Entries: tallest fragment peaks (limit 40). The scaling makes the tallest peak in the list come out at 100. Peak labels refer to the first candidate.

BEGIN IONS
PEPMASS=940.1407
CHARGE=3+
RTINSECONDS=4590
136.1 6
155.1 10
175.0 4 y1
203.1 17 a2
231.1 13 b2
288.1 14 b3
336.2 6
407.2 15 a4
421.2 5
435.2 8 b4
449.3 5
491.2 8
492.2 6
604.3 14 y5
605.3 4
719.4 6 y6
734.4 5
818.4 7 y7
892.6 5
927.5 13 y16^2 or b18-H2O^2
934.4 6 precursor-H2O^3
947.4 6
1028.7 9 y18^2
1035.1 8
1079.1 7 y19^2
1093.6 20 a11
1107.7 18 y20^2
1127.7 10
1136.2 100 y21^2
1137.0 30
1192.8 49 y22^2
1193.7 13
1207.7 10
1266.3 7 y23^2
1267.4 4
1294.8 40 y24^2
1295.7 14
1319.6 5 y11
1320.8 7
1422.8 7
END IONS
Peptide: VMGFIGGTSDRPAPISDK[+42.0470]EVDAIMNR
Posterior probability: 0.85
Theoretical neutral mass: 2817.4153 Da | Mass error: -5.3 ppm | Bond coverage: 12 of 25 | Stretches of unproven order: V1-M2, S9-I15, S16-E19, A22-N25

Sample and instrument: The peptides result from digestion with trypsin. Instrument used: Orbitrap Fusion. Fragmentation used: HCD. The fragment scans are low resolution (about ±0.5 m/z).